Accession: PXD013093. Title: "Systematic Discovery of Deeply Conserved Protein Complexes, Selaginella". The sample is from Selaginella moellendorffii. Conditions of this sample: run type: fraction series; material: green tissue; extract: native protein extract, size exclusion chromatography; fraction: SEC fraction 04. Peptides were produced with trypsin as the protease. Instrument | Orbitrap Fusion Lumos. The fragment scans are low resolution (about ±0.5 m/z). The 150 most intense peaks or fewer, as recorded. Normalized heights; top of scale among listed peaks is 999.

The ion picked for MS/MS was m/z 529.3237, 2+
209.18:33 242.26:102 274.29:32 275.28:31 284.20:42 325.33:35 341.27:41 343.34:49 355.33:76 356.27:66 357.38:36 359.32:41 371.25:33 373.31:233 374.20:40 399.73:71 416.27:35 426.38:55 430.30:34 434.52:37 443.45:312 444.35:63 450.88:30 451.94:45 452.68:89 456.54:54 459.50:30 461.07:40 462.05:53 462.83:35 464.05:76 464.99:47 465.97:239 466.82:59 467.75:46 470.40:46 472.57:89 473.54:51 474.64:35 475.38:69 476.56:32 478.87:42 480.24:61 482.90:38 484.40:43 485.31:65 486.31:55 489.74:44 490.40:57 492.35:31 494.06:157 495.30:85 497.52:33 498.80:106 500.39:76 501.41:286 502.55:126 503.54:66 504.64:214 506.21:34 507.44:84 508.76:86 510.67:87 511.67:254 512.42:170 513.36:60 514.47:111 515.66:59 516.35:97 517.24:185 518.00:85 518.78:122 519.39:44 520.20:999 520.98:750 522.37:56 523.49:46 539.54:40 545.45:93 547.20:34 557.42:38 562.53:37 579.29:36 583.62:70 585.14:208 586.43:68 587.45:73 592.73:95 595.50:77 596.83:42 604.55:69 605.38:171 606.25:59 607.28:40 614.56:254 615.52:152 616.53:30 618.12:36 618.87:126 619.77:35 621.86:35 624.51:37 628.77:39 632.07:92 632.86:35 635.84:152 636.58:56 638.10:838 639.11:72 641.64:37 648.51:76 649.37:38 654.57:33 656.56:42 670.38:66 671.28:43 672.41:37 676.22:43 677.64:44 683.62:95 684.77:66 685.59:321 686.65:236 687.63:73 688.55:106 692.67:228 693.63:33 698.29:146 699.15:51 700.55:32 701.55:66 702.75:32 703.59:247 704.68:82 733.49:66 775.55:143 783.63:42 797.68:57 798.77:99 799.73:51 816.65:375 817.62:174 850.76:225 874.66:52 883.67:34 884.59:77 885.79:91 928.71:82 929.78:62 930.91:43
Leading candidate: ATSLALKPTR
Match probability: 98%
Elemental formula: C46H84N14O14; Precursor mass error: +3.5 ppm; Intensity explained: 21%; Bonds covered: 7 of 9; Measured neutral mass: 1056.633 Da
Assigned peaks: b3-H2O+ at 242.26, y3+ or b4+ at 373.31, b5-H2O+ at 426.38, y8++ at 443.45, y9++ at 494.06, y4+ at 501.41, y4+ 13C at 502.55, p-H2O++ at 520.20, b6+ at 557.42, y5+ at 614.56, y6+ at 685.59, y7+ at 798.77, y7+ 13C at 799.73, b9+ at 883.67, y8+ at 885.79